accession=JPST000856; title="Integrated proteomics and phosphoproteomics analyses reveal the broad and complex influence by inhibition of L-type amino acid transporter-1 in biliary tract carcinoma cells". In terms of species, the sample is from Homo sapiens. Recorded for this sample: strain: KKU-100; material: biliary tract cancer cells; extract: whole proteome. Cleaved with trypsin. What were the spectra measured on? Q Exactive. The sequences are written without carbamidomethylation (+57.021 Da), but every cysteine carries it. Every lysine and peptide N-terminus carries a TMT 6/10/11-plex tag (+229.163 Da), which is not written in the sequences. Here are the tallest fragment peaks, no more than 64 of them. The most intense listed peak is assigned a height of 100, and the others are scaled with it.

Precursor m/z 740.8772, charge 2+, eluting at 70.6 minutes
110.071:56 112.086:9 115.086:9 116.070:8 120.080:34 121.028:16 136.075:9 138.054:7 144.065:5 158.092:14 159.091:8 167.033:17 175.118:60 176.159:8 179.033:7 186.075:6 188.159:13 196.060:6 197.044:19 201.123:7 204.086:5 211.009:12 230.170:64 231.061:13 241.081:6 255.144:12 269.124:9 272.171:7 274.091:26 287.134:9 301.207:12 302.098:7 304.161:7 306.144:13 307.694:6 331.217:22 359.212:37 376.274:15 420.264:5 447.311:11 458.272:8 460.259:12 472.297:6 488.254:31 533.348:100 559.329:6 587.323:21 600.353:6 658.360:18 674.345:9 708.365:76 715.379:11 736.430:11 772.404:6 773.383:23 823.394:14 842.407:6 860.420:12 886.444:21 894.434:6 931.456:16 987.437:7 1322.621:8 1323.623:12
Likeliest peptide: EQ[Deamidated]VAN[Deamidated]SAFVER [0.99]
Modifications: deamidation on Q2 and deamidation on N5
Bonds covered: 9 of 10
Order not shown by the fragments: F8-V9
Peaks accounted for: 175.12 = y1 +R | 304.16 = y2 +E | 708.37 = y6 | 823.39 = y7 +N[Deamidated] | 894.43 = y8 +A | 359.21 = b1 +E | 488.25 = b2 +Q[Deamidated] | 587.32 = b3 +V | 658.36 = b4 +A | 773.38 = b5 +N[Deamidated] | 860.42 = b6 +S | 931.46 = b7 +A | 158.09 = y1-NH3 | 287.13 = y2-NH3 | 842.41 = b6-H2O | 331.22 = a1 | 460.26 = a2 | 559.33 = a3 | 306.14 = int SAF | 112.09 = imm R-NH3 | 120.08 = imm F | 230.17 = intact tag